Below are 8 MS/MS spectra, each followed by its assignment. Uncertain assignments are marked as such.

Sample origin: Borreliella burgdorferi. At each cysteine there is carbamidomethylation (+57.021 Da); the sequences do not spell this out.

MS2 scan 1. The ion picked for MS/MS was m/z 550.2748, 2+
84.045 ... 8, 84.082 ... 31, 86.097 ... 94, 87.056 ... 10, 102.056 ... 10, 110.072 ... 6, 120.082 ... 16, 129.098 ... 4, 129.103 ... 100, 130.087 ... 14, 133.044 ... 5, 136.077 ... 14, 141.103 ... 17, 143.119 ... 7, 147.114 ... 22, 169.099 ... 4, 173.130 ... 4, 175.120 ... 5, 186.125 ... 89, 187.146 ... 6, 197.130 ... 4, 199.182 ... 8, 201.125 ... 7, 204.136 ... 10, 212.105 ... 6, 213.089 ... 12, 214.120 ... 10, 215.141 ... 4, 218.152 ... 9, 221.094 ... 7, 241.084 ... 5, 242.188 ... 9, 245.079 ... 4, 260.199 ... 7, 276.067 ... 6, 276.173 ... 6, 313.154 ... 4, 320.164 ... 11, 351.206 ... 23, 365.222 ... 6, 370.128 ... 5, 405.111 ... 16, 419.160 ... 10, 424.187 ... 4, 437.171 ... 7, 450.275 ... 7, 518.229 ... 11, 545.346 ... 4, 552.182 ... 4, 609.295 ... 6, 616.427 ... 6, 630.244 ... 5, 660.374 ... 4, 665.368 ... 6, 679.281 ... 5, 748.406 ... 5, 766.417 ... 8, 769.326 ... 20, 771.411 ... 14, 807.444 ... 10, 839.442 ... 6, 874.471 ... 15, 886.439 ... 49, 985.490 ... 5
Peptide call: [Acetyl]-GIDGYTVFGK isolated at M+1
Confidence in the match: very likely, 90%
PTMs: acetylation on the N-terminus
Neutral mass: 1098.535 Da (M+1 peak)
Fragment matches: 147.114 (y1); 204.136 (y2); 351.206 (y3); 450.275 (y4); 771.411 (y7); 886.439 (y8); 129.103 (y1-H2O); 130.087 (y1-NH3); 186.125 (y2-H2O); 437.171 (internal-DGYT); 84.082 (Imm-K-NH3); 86.097 (Imm-L/I); 120.082 (Imm-F); 136.077 (Imm-Y)

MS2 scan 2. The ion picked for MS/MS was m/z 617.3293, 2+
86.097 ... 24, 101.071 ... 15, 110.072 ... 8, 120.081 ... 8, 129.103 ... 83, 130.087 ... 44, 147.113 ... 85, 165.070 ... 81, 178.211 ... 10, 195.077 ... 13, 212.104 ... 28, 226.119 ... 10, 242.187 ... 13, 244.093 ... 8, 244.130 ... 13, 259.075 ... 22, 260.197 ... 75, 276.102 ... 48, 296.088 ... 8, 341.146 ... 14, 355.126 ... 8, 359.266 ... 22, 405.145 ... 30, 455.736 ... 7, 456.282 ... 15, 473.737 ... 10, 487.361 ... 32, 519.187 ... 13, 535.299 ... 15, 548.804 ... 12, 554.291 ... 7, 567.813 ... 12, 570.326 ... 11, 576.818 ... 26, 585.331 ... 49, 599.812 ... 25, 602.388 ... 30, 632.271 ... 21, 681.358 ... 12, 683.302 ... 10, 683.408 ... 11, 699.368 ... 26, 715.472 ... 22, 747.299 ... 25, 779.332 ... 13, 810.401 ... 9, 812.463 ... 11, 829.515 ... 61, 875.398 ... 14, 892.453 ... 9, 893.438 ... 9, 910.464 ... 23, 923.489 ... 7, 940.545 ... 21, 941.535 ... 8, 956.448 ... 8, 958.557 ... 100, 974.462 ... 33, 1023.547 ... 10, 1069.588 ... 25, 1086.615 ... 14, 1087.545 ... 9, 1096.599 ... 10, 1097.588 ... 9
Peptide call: M[Oxidation]QENLDKVLK
Confidence in the match: near certain, 99%
PTMs: oxidation on M1
Neutral mass: 1232.644 Da
Fragment matches: 147.113 (y1); 260.197 (y2); 359.266 (y3); 487.361 (y4); 602.388 (y5); 715.472 (y6); 829.515 (y7); 958.557 (y8); 1086.615 (y9); 276.102 (b2); 405.145 (b3); 519.187 (b4); 632.271 (b5); 747.299 (b6); 875.398 (b7); 974.462 (b8); 1087.545 (b9); 129.103 (y1-H2O); 130.087 (y1-NH3); 242.187 (y2-H2O); 940.545 (y8-H2O); 941.535 (y8-NH3); 1069.588 (y9-NH3); 535.299 (y9-NH3++); 212.104 (b2-CH4SO); 259.075 (b2-NH3); 341.146 (b3-CH4SO); 683.302 (b6-CH4SO); 910.464 (b8-CH4SO); 956.448 (b8-H2O); 1023.547 (b9-CH4SO); 585.331 (precursor-CH4SO++); 244.093 (internal-EN); 244.130 (internal-DK); 456.282 (internal-LDKV); 86.097 (Imm-L/I); 101.071 (Imm-Q)

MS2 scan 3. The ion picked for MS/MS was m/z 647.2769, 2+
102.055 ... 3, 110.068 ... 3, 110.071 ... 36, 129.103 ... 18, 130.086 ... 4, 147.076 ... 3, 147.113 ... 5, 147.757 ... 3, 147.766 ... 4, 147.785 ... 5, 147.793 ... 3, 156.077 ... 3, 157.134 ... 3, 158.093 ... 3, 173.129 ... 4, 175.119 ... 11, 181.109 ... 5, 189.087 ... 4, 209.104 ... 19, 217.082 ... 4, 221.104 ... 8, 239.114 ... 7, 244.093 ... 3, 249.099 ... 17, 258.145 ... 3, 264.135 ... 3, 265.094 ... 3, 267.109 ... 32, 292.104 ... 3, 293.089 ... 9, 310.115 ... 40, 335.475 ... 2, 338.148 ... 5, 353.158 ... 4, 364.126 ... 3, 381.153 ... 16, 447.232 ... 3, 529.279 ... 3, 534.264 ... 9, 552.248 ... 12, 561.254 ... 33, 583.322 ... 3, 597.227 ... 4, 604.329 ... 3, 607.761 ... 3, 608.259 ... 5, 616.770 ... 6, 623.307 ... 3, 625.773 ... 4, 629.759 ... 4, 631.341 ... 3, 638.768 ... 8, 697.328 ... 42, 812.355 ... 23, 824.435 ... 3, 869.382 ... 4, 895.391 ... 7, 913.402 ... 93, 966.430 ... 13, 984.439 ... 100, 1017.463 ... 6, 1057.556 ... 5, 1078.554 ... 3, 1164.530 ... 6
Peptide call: [Acetyl]-EHATDYSNASR isolated at M+1
Confidence in the match: very likely, 90%
PTMs: acetylation on the N-terminus
Neutral mass: 1292.539 Da (M+1 peak)
Fragment matches: 175.119 (y1); 447.232 (y4); 534.264 (y5); 697.328 (y6); 812.355 (y7); 913.402 (y8); 984.439 (y9); 561.254 (y10++); 158.093 (y1-NH3); 895.391 (y8-H2O); 966.430 (y9-H2O); 552.248 (y10-H2O++); 181.109 (internal-HA-CO); 189.087 (internal-TD-CO); 209.104 (internal-HA); 217.082 (internal-TD); 102.055 (Imm-E); 110.071 (Imm-H)

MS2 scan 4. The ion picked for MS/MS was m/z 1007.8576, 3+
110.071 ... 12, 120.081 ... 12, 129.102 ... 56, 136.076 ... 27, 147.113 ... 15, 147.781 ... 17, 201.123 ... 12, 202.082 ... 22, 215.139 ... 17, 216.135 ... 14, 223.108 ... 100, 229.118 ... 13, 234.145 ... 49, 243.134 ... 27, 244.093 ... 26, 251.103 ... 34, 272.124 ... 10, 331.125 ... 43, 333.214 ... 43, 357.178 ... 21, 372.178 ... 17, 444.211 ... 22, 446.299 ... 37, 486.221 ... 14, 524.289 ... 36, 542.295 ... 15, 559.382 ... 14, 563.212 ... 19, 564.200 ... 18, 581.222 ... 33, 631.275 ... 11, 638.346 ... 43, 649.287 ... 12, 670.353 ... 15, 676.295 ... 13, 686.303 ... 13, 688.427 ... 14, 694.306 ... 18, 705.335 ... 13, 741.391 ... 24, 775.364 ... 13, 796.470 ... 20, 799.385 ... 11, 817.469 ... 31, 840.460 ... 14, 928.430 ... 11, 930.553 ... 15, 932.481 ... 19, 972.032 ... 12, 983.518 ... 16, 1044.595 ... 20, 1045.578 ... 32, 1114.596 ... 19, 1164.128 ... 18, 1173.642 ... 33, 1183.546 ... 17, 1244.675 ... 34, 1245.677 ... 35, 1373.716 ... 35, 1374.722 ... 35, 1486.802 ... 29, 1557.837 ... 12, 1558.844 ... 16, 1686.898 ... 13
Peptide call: unknown
Neutral mass: 3020.551 Da

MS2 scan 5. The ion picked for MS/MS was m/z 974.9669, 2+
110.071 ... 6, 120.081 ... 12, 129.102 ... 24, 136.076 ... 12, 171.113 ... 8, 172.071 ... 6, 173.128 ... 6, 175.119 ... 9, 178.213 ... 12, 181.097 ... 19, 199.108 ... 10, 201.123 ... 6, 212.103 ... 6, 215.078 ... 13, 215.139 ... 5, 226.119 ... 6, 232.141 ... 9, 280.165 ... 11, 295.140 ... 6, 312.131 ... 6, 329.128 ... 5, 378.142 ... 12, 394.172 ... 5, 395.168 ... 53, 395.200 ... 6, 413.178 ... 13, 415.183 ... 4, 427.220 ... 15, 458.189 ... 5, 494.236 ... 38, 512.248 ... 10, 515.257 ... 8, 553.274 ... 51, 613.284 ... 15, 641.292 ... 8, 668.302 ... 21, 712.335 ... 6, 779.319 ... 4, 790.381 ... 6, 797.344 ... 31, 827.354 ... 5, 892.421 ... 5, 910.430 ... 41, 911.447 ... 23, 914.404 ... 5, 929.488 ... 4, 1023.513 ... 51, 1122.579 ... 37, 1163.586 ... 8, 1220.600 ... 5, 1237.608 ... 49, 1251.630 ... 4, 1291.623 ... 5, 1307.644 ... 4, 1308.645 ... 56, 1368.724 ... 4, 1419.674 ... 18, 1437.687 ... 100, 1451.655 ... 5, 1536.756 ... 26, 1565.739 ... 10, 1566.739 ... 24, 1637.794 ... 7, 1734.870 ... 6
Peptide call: [Acetyl]-GN[Deamidated]PTVEADVILEDGTYGR
Confidence in the match: very likely, 90%
PTMs: acetylation on the N-terminus and deamidation on N2
Neutral mass: 1947.919 Da
Fragment matches: 175.119 (y1); 232.141 (y2); 395.200 (y3); 553.274 (y5); 668.302 (y6); 797.344 (y7); 910.430 (y8); 1023.513 (y9); 1122.579 (y10); 1237.608 (y11); 1308.645 (y12); 1437.687 (y13); 1536.756 (y14); 1637.794 (y15); 1734.870 (y16); 892.421 (y8-H2O); 1291.623 (y12-NH3); 1419.674 (y13-H2O); 171.113 (internal-PT-CO); 173.128 (internal-TV-CO); 181.097 (internal-PT-H2O); 199.108 (internal-PT); 201.123 (internal-TV); 415.183 (internal-VEAD); 427.220 (internal-PTVE); 613.284 (internal-PTVEAD); 136.076 (Imm-Y); 911.447 (y8 isotope)

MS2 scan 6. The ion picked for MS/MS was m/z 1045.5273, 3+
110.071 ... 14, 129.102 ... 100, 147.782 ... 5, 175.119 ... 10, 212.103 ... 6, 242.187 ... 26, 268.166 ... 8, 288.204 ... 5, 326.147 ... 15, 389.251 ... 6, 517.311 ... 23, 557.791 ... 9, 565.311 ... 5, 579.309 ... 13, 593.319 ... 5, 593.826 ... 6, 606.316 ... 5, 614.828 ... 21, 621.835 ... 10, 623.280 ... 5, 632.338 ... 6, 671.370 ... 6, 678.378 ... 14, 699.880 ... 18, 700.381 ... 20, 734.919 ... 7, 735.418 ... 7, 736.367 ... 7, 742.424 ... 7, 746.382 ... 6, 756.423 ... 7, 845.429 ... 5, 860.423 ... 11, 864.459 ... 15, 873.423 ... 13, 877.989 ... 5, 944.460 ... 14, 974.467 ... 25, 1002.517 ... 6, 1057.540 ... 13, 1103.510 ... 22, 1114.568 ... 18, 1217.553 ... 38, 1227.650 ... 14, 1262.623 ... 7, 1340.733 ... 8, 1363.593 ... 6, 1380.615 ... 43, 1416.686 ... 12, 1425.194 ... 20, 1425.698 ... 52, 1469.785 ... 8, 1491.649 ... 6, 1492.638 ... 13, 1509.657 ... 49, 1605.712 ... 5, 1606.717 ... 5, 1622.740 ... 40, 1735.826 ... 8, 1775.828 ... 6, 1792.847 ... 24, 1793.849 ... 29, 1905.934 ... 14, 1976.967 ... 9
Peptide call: unassigned
Neutral mass: 3133.560 Da

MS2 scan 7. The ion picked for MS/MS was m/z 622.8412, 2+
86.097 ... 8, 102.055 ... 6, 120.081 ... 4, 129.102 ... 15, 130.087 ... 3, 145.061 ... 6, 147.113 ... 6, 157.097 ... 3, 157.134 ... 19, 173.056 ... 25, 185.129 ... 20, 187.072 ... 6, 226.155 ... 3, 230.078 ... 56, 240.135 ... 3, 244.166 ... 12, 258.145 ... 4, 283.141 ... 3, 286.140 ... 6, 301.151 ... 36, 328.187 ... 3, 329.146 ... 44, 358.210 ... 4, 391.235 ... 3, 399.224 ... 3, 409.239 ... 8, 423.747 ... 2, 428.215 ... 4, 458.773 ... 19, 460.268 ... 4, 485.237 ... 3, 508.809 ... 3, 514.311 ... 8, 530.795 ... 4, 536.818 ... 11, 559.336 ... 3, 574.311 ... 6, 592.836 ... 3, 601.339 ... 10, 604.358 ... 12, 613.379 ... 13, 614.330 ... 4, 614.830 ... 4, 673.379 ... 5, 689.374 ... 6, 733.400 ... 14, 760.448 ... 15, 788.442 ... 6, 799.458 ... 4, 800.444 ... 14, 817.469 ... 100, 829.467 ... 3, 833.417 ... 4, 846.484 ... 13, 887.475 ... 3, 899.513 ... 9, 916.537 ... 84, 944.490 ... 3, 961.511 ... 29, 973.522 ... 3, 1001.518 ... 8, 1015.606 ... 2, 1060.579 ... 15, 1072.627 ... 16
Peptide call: [Acetyl]-EGVVGFVRNPK isolated at M+1
Confidence in the match: very likely, 90%
PTMs: acetylation on the N-terminus
Neutral mass: 1243.668 Da (M+1 peak)
Fragment matches: 147.113 (y1); 244.166 (y2); 358.210 (y3); 514.311 (y4); 613.379 (y5); 760.448 (y6); 817.469 (y7); 409.239 (y7++); 916.537 (y8); 458.773 (y8++); 1015.606 (y9); 1072.627 (y10); 536.818 (y10++); 129.102 (y1-H2O); 130.087 (y1-NH3); 226.155 (y2-H2O); 800.444 (y7-NH3); 899.513 (y8-NH3); 157.097 (internal-GV); 460.268 (internal-GFVR); 102.055 (Imm-E); 120.081 (Imm-F)

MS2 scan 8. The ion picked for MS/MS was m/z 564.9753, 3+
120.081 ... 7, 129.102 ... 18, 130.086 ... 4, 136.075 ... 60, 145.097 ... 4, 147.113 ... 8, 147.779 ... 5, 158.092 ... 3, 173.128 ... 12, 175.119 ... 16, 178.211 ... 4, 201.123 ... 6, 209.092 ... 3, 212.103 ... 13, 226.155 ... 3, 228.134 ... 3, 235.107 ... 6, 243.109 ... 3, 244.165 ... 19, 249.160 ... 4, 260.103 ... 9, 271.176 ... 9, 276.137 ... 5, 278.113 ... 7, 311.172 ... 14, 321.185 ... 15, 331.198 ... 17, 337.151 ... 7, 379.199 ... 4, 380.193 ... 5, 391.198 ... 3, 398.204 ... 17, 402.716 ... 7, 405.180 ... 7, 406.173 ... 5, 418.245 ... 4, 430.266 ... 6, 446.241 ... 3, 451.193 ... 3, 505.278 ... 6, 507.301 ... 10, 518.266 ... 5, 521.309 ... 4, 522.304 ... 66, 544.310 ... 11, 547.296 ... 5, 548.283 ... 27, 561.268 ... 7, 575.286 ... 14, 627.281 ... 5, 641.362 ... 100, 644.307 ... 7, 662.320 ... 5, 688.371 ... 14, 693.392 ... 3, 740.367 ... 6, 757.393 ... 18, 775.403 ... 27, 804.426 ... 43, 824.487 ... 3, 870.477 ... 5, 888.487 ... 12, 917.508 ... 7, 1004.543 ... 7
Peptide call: M[Oxidation]KEIGISIYPNVSPK isolated at M+1
Confidence in the match: near certain, 99%
PTMs: oxidation on M1
Neutral mass: 1691.904 Da (M+1 peak)
Fragment matches: 147.113 (y1); 244.165 (y2); 331.198 (y3); 430.266 (y4); 544.310 (y5); 641.362 (y6); 321.185 (y6++); 804.426 (y7); 402.716 (y7++); 917.508 (y8); 1004.543 (y9); 276.137 (b2); 405.180 (b3); 518.266 (b4); 575.286 (b5); 688.371 (b6); 775.403 (b7); 888.487 (b8); 129.102 (y1-H2O); 130.086 (y1-NH3); 226.155 (y2-H2O); 757.393 (b7-H2O); 379.199 (b7-H2O++); 824.487 (b8-CH4SO); 870.477 (b8-H2O); 547.296 (a5); 173.128 (internal-IS-CO); 201.123 (internal-IS); 212.103 (internal-PN); 311.172 (internal-PNV); 398.204 (internal-PNVS); 136.075 (Imm-Y)